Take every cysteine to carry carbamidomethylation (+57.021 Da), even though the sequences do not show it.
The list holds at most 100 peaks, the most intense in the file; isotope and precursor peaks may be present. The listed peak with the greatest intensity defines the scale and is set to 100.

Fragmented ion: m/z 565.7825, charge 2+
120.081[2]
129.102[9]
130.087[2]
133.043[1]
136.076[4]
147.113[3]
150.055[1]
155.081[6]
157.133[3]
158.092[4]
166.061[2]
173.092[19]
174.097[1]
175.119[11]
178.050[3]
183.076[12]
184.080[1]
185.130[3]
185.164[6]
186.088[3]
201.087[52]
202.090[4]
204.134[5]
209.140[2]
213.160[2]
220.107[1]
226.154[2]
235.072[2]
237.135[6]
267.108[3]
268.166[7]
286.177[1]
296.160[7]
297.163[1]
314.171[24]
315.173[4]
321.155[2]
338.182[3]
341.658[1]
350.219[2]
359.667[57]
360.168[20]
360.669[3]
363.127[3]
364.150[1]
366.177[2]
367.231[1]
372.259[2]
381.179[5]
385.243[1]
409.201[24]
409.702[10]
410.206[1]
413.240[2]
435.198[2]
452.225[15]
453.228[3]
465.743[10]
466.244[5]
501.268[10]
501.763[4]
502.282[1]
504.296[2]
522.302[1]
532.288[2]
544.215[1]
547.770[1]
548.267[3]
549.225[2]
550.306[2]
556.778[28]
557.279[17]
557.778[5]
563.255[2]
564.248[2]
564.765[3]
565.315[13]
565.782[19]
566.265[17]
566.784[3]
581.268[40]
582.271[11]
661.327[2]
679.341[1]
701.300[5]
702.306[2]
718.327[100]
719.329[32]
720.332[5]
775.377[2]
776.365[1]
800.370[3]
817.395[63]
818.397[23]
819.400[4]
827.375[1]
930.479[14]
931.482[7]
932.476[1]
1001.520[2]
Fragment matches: 175.119: y1 | 338.182: y2 | 452.225: y3 | 581.268: y4 | 718.327: y5 | 359.667: y5++ | 817.395: y6 | 409.201: y6++ | 930.479: y7 | 465.743: y7++ | 1001.520: y8 | 201.087: b2 | 314.171: b3 | 413.240: b4 | 679.341: b6 | 158.092: y1-NH3 | 321.155: y2-NH3 | 435.198: y3-NH3 | 563.255: y4-H2O | 701.300: y5-NH3 | 800.370: y6-NH3 | 183.076: b2-H2O | 296.160: b3-H2O | 532.288: b5-H2O | 661.327: b6-H2O | 775.377: b7-H2O | 173.092: a2 | 286.177: a3 | 385.243: a4 | 556.778: p-H2O++ | 565.782: p++ | 157.133: AI-CO internal | 185.130: AI internal | 185.164: IV-CO internal | 209.140: VH-CO internal | 213.160: IV internal | 237.135: VH internal | 267.108: HE internal | 350.219: IVH internal | 366.177: VHE internal | 544.215: HENY internal | 136.076: imm Y | 174.097: a2 iso1 | 184.080: b2-H2O iso1 | 202.090: b2 iso1 | 297.163: b3-H2O iso1 | 315.173: b3 iso1 | 360.168: y5++ iso1 | 360.669: y5++ iso2 | 409.702: y6++ iso1 | 410.206: y6++ iso2 | 453.228: y3 iso1 | 466.244: y7++ iso1 | 557.279: p-H2O++ iso1 | 557.778: p-H2O++ iso2 | 582.271: y4 iso1 | 702.306: y5-NH3 iso1 | 719.329: y5 iso1 | 720.332: y5 iso2 | 818.397: y6 iso1 | 819.400: y6 iso2 | 931.482: y7 iso1
Best hit: EAIVHENYR (0.99)
Mods: none | Chemical formula: C49H75N15O16 | Theoretical neutral mass: 1129.5516 Da | Error: -1.0 ppm | Share of listed intensity explained: 85% | Bond coverage: 8 of 8 | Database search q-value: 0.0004 | Order not shown by the fragments: none

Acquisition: Taxonomy: Dicentrarchus labrax. The enzyme used for digestion was trypsin. Instrument for these spectra: Orbitrap Exploris 480.